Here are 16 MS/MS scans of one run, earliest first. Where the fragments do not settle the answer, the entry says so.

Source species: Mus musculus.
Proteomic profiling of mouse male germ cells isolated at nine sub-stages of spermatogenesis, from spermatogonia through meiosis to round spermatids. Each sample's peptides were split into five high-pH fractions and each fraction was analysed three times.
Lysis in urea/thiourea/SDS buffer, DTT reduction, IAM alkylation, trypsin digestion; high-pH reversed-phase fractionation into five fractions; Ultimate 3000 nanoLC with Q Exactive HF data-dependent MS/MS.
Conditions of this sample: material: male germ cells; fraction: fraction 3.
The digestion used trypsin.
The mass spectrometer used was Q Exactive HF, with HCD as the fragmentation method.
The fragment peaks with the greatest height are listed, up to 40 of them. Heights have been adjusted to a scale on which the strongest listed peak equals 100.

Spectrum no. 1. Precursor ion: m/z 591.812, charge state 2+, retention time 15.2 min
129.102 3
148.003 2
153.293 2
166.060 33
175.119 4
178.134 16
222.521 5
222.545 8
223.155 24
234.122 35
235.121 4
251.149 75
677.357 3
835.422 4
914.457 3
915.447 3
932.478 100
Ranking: {"LHPSATSSQVR": "90%"}
Formula: C49H83N17O17 | Share of listed intensity explained: 67% | Cleavages seen: 4 of 10 | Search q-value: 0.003 | Precursor neutral mass: 1181.609 Da | Order not fixed by the main ion series: L1-H2, S4-A5, T6-V10
Fragment assignments: 175.119 = y1, 223.155 = a2, 235.121 = internal HP, 251.149 = b2, 677.357 = y6, 835.422 = y8, 915.447 = y9-NH3, 932.478 = y9

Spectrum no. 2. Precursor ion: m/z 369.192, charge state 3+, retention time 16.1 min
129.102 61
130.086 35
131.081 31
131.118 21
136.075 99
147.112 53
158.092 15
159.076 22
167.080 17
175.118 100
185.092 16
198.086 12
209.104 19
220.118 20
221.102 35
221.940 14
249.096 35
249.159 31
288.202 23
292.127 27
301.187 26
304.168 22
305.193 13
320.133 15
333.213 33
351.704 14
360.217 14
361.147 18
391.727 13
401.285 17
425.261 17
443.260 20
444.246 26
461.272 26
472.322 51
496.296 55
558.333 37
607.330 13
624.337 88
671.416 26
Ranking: {"GTM(+15.99)ELTRPGK": "99%"}
Formula: C45H80N14O16S | Share of listed intensity explained: 25% | Cleavages seen: 5 of 9 | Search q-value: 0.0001 | Precursor neutral mass: 1104.554 Da | Order not fixed by the main ion series: G1-T2, M3-E4, T6-R7, P8-G9
Fragment assignments: 129.102 = y1-H2O, 130.086 = y1-NH3, 131.081 = a2, 147.112 = y1, 159.076 = b2, 301.187 = y3, 391.727 = y7-H2O²⁺, 558.333 = y5, 671.416 = y6

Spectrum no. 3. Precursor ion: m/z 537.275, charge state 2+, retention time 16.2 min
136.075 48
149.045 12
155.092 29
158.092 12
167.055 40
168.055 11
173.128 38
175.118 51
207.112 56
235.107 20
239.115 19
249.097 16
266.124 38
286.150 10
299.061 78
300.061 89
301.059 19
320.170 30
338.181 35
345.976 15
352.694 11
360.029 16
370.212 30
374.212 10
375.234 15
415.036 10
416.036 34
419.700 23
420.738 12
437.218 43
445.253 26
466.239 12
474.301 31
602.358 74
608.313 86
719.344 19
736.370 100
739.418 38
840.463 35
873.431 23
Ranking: {"SLHQYAAQR": "99%"}
Formula: C46H72N16O14 | Share of listed intensity explained: 44% | Cleavages seen: 6 of 8 | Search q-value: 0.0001 | Precursor neutral mass: 1072.535 Da | Order not fixed by the main ion series: S1-L2, A7-Q8
Fragment assignments: 136.075 = Y immonium, 158.092 = y1-NH3, 173.128 = a2, 175.118 = y1, 266.124 = internal HQ, 286.150 = y2-NH3, 320.170 = b3-H2O, 338.181 = b3, 374.212 = y3, 437.218 = y7²⁺, 445.253 = y4, 466.239 = b4, 608.313 = y5, 719.344 = y6-NH3, 736.370 = y6, 873.431 = y7
Probable co-eluting peptide: AYTHQVVTR/2 at m/z 537.79, with 235.107 = b2, 375.234 = y3, 474.301 = y4, 602.358 = y5, 739.418 = y6, 840.463 = y7

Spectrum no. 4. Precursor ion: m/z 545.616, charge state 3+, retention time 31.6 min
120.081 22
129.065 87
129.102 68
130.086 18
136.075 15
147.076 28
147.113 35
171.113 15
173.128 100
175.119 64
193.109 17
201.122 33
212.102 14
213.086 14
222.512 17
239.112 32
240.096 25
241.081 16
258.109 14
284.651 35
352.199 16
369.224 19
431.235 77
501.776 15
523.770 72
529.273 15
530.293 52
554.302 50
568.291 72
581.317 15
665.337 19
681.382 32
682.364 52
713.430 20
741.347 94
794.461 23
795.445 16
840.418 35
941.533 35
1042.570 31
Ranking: {"EQPTHTFLIHGAQR": "99%"}
Formula: C72H111N23O21 | Share of listed intensity explained: 32% | Cleavages seen: 8 of 13 | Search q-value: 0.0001 | Precursor neutral mass: 1633.826 Da | Order not fixed by the main ion series: E1-Q2, P3-H5, G11-Q13
Fragment assignments: 120.081 = F immonium, 175.119 = y1, 240.096 = b2-H2O, 241.081 = b2-NH3, 258.109 = b2, 284.651 = y5²⁺, 431.235 = y4, 568.291 = y5, 581.317 = y10-H2O²⁺, 681.382 = y6, 794.461 = y7, 941.533 = y8, 1042.570 = y9

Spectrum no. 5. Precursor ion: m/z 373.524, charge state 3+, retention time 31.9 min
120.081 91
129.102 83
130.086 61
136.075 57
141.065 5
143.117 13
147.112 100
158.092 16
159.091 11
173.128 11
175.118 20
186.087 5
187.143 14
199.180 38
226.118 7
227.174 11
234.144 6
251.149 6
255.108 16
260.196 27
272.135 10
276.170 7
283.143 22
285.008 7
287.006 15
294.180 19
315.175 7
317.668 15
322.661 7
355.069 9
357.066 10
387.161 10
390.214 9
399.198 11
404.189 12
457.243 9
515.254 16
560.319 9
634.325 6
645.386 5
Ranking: {"DRDKFYFK": "99%"}
Formula: C53H75N13O14 | Share of listed intensity explained: 61% | Cleavages seen: 6 of 7 | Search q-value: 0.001 | Precursor neutral mass: 1117.550 Da | Order not fixed by the main ion series: D1-R2
Fragment assignments: 120.081 = F immonium, 129.102 = y1-H2O, 130.086 = y1-NH3, 136.075 = Y immonium, 147.112 = y1, 255.108 = b2-NH3, 272.135 = b2, 276.170 = y2-H2O, 294.180 = y2, 322.661 = b5-H2O²⁺, 387.161 = b3, 404.189 = b6-H2O²⁺, 457.243 = y3, 515.254 = b4

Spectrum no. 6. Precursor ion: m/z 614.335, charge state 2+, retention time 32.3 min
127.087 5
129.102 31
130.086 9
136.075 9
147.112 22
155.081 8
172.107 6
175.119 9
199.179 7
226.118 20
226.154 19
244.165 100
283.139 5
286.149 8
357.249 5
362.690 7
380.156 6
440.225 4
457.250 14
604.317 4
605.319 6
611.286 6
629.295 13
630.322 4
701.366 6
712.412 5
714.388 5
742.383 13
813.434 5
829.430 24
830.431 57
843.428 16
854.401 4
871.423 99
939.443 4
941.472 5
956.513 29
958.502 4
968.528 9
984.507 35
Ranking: {"RGSSPGSLEIPK": "90%"}
Formula: C52H90N16O18 | Share of listed intensity explained: 66% | Cleavages seen: 5 of 11 | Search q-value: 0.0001 | Precursor neutral mass: 1226.655 Da | Order not fixed by the main ion series: R1-S7
Fragment assignments: 127.087 = internal PG-CO, 129.102 = y1-H2O, 130.086 = y1-NH3, 147.112 = y1, 155.081 = internal PG, 226.154 = y2-H2O, 244.165 = y2, 357.249 = y3, 362.690 = b8-H2O²⁺, 611.286 = b7-H2O, 629.295 = b7, 714.388 = a8, 742.383 = b8, 843.428 = a9, 854.401 = b9-NH3, 871.423 = b9, 956.513 = a10, 984.507 = b10

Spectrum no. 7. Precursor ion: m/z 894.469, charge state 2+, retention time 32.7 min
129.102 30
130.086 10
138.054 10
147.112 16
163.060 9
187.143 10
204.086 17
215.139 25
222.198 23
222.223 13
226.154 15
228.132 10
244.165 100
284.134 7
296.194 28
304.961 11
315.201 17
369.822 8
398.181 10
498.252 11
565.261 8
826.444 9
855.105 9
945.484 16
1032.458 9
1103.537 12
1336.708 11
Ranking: {"LTVQNSSLHDIQHAPK": "90%"}
Formula: C77H126N24O25 | Share of listed intensity explained: 61% | Cleavages seen: 5 of 15 | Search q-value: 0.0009 | Precursor neutral mass: 1786.923 Da | Order not fixed by the main ion series: L1-T2, V3-L8, H9-H13
Fragment assignments: 129.102 = y1-H2O, 130.086 = y1-NH3, 147.112 = y1, 187.143 = a2, 215.139 = b2, 226.154 = y2-H2O, 228.132 = internal VQ, 244.165 = y2, 296.194 = b3-H2O, 315.201 = y3, 945.484 = y8

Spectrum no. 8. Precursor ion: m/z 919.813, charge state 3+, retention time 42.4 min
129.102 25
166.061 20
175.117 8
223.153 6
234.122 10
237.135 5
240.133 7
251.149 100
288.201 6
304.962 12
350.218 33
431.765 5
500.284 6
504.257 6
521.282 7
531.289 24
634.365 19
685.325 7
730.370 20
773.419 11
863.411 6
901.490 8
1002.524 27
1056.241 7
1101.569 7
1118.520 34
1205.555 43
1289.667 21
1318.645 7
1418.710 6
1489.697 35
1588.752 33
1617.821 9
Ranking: {"KQSGVTEPTVLAQETSVTQGGKPTASR": "90%"}
Formula: C115H197N35O43 | Share of listed intensity explained: 25% | Cleavages seen: 10 of 26 | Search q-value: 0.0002 | Precursor neutral mass: 2756.417 Da | Order not fixed by the main ion series: K1-V5, T6-E7, P8-L11, A12-Q13, T15-V17, G20-K22, P23-S26
Fragment assignments: 175.117 = y1, 240.133 = b2-NH3, 500.284 = b5, 531.289 = y5, 730.370 = b7, 773.419 = y8, 901.490 = y9, 1002.524 = y10, 1289.667 = y13, 1418.710 = y14, 1617.821 = y16

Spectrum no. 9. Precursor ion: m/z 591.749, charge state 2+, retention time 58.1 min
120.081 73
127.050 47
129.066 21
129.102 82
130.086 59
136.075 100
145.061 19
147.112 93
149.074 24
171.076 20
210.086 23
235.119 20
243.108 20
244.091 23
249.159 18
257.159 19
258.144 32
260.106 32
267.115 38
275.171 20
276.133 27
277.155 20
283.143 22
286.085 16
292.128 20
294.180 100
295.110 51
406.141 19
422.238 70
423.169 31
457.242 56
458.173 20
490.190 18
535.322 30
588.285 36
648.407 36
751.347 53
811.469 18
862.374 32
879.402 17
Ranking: {"GDMQYMYFK": "99%"}
Formula: C54H75N11O15S2 | Share of listed intensity explained: 64% | Cleavages seen: 6 of 8 | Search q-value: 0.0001 | Precursor neutral mass: 1181.483 Da | Order not fixed by the main ion series: G1-M3
Fragment assignments: 120.081 = F immonium, 129.102 = y1-H2O, 130.086 = y1-NH3, 136.075 = Y immonium, 145.061 = a2, 147.112 = y1, 260.106 = internal MQ, 267.115 = internal YM-CO, 277.155 = y2-NH3, 286.085 = b3-H2O, 292.128 = internal QY, 294.180 = y2, 295.110 = internal YM, 423.169 = internal MQY, 457.242 = y3, 458.173 = internal YMY, 588.285 = y4, 751.347 = y5, 862.374 = y6-NH3, 879.402 = y6
Probable co-eluting peptide: AGNEYLIFQK/2 at m/z 591.81, with 129.066 = b2, 243.108 = b3, 275.171 = y2, 422.238 = y3, 535.322 = y4, 648.407 = y5, 811.469 = y6

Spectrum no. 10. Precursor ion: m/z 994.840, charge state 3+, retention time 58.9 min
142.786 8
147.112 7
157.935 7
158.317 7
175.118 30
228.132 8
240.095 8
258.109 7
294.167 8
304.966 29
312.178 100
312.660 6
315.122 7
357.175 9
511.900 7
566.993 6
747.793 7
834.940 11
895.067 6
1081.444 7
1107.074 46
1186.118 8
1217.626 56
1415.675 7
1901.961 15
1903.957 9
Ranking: {"LNEQEGVPSVFNPPPARPLQVNTADHR": "60%"}
Precursor neutral mass: 2981.498 Da
Fragment assignments: 175.118 = y1, 228.132 = b2, 240.095 = internal EQ-H2O, 258.109 = internal EQ, 294.167 = y2-H2O, 312.178 = y2, 357.175 = b3, 834.940 = y15²⁺, 1107.074 = y20²⁺

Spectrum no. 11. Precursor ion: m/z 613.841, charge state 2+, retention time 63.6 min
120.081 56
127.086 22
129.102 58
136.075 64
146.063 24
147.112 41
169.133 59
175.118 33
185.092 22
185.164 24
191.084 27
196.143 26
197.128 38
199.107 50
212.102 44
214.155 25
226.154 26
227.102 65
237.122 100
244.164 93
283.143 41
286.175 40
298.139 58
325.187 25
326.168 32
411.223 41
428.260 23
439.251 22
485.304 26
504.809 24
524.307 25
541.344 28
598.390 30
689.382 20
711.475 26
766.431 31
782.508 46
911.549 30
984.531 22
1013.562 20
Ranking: {"MSPEALILQPK": "99%"}
Formula: C55H95N13O16S | Share of listed intensity explained: 37% | Cleavages seen: 8 of 10 | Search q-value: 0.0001 | Precursor neutral mass: 1225.667 Da | Order not fixed by the main ion series: M1-S2, L8-Q9
Fragment assignments: 129.102 = y1-H2O, 147.112 = y1, 191.084 = a2, 226.154 = y2-H2O, 244.164 = y2, 298.139 = internal PEA, 411.223 = internal PEAL, 485.304 = y4, 504.809 = y9²⁺, 524.307 = internal PEALI, 598.390 = y5, 711.475 = y6, 782.508 = y7, 911.549 = y8

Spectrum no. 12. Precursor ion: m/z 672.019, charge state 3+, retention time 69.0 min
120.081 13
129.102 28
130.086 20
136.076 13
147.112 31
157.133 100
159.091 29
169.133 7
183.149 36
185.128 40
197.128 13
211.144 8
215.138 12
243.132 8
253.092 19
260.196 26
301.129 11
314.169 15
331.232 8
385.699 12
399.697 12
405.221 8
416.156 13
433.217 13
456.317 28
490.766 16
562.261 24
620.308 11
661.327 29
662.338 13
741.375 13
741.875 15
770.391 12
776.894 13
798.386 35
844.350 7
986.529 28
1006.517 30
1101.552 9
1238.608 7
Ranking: {"(-17.03)-QALHEVHPISSGLEAMALK": "99%"}
Formula: C89H144N24O27S | Share of listed intensity explained: 44% | Cleavages seen: 11 of 18 | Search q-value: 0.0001 | Precursor neutral mass: 2013.035 Da | Order not fixed by the main ion series: Q1-H4, P8-I9, S10-G12, L13-E14
Fragment assignments: 129.102 = y1-H2O, 130.086 = y1-NH3, 147.112 = y1, 260.196 = y2, 314.169 = internal LEA, 331.232 = y3, 399.697 = b7²⁺, 405.221 = a4, 433.217 = b4, 562.261 = b5, 620.308 = b12²⁺, 661.327 = b6, 741.375 = b14²⁺, 741.875 = b14²⁺+i, 770.391 = a7, 776.894 = b15²⁺, 798.386 = b7, 1006.517 = y10

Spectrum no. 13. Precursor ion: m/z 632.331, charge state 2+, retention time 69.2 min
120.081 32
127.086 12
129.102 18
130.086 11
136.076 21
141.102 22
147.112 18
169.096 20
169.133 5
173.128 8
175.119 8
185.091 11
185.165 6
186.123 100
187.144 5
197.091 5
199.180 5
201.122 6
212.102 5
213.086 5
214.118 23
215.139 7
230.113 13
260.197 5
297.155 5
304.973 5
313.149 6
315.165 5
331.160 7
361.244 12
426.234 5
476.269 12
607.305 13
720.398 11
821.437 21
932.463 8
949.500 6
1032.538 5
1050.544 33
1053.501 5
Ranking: {"NVTQTLMDTLK": "99%"}
Formula: C53H94N14O19S | Share of listed intensity explained: 68% | Cleavages seen: 9 of 10 | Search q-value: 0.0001 | Precursor neutral mass: 1262.647 Da | Order not fixed by the main ion series: N1-V2
Fragment assignments: 129.102 = y1-H2O, 130.086 = y1-NH3, 147.112 = y1, 173.128 = internal VT-CO, 186.123 = a2, 187.144 = internal TL-CO, 197.091 = b2-NH3, 201.122 = internal VT, 212.102 = internal TQ-H2O, 214.118 = b2, 215.139 = internal TL, 230.113 = internal TQ, 260.197 = y2, 297.155 = b3-H2O, 313.149 = internal TQT-H2O, 315.165 = b3, 331.160 = internal TQT, 361.244 = y3, 476.269 = y4, 607.305 = y5, 720.398 = y6, 821.437 = y7, 949.500 = y8, 1032.538 = y9-H2O, 1050.544 = y9

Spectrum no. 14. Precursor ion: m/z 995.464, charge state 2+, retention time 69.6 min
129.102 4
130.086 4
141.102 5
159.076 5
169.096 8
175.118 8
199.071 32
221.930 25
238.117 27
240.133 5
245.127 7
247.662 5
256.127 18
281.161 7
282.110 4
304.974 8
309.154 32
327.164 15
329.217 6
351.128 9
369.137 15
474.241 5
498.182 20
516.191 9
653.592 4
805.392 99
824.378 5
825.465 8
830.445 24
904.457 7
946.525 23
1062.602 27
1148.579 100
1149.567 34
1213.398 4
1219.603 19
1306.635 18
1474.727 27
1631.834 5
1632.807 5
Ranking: {"(-17.03)-QSTSEPASAPFVPFSGGGQR": "90%"}
Formula: C87H128N24O30 | Share of listed intensity explained: 65% | Cleavages seen: 9 of 19 | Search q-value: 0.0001 | Precursor neutral mass: 1988.913 Da | Order not fixed by the main ion series: Q1-S2, T3-E5, P6-A7, P10-F11, P13-S15, G16-Q19
Fragment assignments: 141.102 = internal PA-CO, 159.076 = internal AS, 169.096 = internal PA, 175.118 = y1, 199.071 = b2, 238.117 = internal PAS-H2O, 245.127 = internal PF, 256.127 = internal PAS, 282.110 = b3-H2O, 327.164 = internal PASA, 369.137 = b4-H2O, 474.241 = y5, 498.182 = b5-H2O, 516.191 = b5, 805.392 = y8, 904.457 = y9, 1148.579 = y11, 1219.603 = y12, 1306.635 = y13, 1474.727 = y15

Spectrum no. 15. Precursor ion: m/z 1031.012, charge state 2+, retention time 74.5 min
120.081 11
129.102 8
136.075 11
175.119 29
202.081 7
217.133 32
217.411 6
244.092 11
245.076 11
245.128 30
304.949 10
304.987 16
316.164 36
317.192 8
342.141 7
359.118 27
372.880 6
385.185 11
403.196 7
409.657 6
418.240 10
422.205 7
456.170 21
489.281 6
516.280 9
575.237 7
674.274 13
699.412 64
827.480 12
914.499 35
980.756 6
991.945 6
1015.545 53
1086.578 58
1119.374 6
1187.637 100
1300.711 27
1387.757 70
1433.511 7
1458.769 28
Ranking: {"DENPFASLTATSQPIATAAR": "99%"}
Formula: C88H141N25O32 | Share of listed intensity explained: 85% | Cleavages seen: 16 of 19 | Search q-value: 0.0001 | Precursor neutral mass: 2060.009 Da | Order not fixed by the main ion series: D1-E2, P14-I15
Fragment assignments: 120.081 = F immonium, 175.119 = y1, 217.133 = internal PF-CO, 244.092 = internal EN, 245.076 = b2, 245.128 = internal PF, 316.164 = internal PFA, 317.192 = y3, 359.118 = b3, 403.196 = internal PFAS, 418.240 = y4, 456.170 = b4, 489.281 = y5, 516.280 = internal PFASL, 674.274 = b6, 699.412 = y7, 827.480 = y8, 914.499 = y9, 1015.545 = y10, 1086.578 = y11, 1187.637 = y12, 1300.711 = y13, 1387.757 = y14, 1458.769 = y15

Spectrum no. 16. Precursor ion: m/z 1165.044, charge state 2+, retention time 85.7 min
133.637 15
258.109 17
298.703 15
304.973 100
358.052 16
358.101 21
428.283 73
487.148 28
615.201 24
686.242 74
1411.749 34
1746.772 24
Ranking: {"(-17.03)-QDMEQAMTPSEMANALGLPALK": "90%"}
Formula: C98H161N25O34S3 | Share of listed intensity explained: 58% | Cleavages seen: 6 of 21 | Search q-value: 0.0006 | Precursor neutral mass: 2328.073 Da | Order not fixed by the main ion series: Q1-M3, M7-T8, P9-L18, P19-K22
Fragment assignments: 358.101 = b3, 428.283 = y4, 487.148 = b4, 615.201 = b5, 686.242 = b6, 1411.749 = y14